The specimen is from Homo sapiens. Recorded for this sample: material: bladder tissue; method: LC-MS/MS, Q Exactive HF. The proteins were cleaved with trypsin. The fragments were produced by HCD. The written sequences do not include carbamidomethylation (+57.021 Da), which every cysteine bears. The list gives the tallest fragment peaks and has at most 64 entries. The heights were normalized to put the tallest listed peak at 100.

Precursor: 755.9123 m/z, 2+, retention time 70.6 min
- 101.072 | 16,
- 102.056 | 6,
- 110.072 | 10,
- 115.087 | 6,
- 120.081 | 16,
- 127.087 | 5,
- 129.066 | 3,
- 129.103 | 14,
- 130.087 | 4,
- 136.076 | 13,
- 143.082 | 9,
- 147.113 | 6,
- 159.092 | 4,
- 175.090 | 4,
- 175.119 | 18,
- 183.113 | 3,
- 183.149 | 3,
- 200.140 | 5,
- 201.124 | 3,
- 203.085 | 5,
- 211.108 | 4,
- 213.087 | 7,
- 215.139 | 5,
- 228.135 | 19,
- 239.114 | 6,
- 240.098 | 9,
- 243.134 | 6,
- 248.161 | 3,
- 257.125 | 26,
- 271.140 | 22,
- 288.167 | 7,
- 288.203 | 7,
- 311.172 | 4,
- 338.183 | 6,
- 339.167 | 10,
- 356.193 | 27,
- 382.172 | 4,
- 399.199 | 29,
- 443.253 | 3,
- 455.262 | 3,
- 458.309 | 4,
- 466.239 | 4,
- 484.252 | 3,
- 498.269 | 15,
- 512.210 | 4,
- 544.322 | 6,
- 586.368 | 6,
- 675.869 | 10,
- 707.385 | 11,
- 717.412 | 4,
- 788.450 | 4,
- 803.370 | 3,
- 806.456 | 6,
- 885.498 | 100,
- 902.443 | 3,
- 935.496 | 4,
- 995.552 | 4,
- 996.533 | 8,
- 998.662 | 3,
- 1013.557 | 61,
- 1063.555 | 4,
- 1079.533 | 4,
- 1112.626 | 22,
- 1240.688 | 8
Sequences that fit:
#1 (carb)-VQQVQPAMQAVIR [high]
Elemental formula: C64H111N21O19S | Precursor error: +1.0 ppm | Explained intensity: 66% | Measured neutral mass: 1509.810 Da
Assigned peaks:
immonium Q: 101.07
a1: 115.09
b1: 143.08
AM-28 internal: 175.09
y1: 175.12
QV-28 internal: 200.14
AM internal: 203.09
QV internal: 228.14
QQ internal: 257.13
b2: 271.14
y2: 288.20
QQV internal: 356.19
b3-17: 382.17
b3: 399.20
y8^2+: 443.25
y4: 458.31
QQVQ internal: 484.25
b4: 498.27
y5: 586.37
y6: 717.41
y7: 788.45
y8: 885.50
y9-17: 996.53
y9: 1013.56
y10: 1112.63
y11: 1240.69